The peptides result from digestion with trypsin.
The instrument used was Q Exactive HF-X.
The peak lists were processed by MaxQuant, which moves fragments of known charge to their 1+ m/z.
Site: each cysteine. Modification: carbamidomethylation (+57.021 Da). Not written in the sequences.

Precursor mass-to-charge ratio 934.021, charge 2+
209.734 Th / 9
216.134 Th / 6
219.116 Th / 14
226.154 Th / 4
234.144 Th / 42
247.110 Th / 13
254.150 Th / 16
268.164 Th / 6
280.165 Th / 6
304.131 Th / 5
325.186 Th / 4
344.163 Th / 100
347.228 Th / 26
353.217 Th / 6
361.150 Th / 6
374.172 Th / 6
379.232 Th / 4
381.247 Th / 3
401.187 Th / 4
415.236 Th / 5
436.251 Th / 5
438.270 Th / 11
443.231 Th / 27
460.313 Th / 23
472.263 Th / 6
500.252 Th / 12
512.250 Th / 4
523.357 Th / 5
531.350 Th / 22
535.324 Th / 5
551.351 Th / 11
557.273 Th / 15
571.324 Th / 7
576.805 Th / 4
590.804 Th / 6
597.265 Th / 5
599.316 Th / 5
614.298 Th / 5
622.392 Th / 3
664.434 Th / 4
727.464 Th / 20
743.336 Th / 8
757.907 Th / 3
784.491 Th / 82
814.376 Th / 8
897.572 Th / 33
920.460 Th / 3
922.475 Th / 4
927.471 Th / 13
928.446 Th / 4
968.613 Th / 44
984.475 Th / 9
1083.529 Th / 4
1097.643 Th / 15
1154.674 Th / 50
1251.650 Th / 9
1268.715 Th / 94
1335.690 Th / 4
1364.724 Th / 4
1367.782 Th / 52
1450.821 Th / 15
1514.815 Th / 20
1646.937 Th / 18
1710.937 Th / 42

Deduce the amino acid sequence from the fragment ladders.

A neutral mass of 1866.027 Da follows from the precursor at m/z 934.021 with charge 2+.

Starting from water plus a proton (19.018), the y series reads from the C-terminus:
y2 234.144: +215.126 = possibly K + S
y3 347.228: +113.084 = L/I
y4 460.313: +113.085 = L/I
y5 531.350: +71.037 = A
y7 727.464: +196.114 = possibly P + V
y8 784.491: +57.027 = G
y9 897.572: +113.081 = L/I
y10 968.613: +71.041 = A
y11 1097.643: +129.030 = E
y12 1154.674: +57.031 = G
y13 1268.715: +114.041 = N
y14 1367.782: +99.067 = V
y15 1514.815: +147.033 = M(+15.99)
y17 1710.937: +196.122 = possibly P + V
Interval from the last y ion to the full peptide (MH+): 156.10 = possibly R, or G + V

b series, reading in from the N-terminus, initial value a proton (1.007):
b? 254.150: +253.143 = possibly P + R
b? 353.217: +99.067 = V
b? 500.252: +147.035 = M(+15.99)
b? 599.316: +99.064 = V

b 254.150 plus y 1710.937 differs from the neutral mass plus two protons by 97.05 = P

These steps get as far as [156.10 Da]PVM[+15.9949]VNGEALG[196.114 Da]ALL[215.126 Da], leaving the gaps open. Any L could be I.

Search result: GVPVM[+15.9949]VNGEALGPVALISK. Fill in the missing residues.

156.10 = GV (calculated 156.090)
196.114 = PV (calculated 196.121)
215.126 = SK (calculated 215.127)
Calculated mass 1866.028 Da; observed 1866.027 Da.

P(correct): 99%
Assigned peaks: [(216.134, "y2-H2O"), (219.116, "VM[+15.9949]-CO internal"), (226.154, "a3"), (234.144, "y2"), (247.110, "VM[+15.9949] internal"), (254.150, "b3"), (268.164, "LGP internal"), (325.186, "GPVA internal"), (344.163, "PVM[+15.9949] internal"), (347.228, "y3"), (353.217, "b4"), (361.150, "M[+15.9949]VN internal"), (381.247, "PVAL internal"), (436.251, "b5-CH4SO"), (443.231, "VPVM[+15.9949] internal"), (460.313, "y4"), (500.252, "b5"), (531.350, "y5"), (535.324, "b6-CH4SO"), (557.273, "PVM[+15.9949]VN internal"), (571.324, "a6"), (599.316, "b6"), (614.298, "PVM[+15.9949]VNG internal"), (727.464, "y7"), (757.907, "y15^2+"), (784.491, "y8"), (897.572, "y9"), (968.613, "y10"), (1097.643, "y11"), (1154.674, "y12"), (1268.715, "y13"), (1367.782, "y14"), (1450.821, "y15-CH4SO"), (1514.815, "y15"), (1646.937, "y17-CH4SO"), (1710.937, "y17")]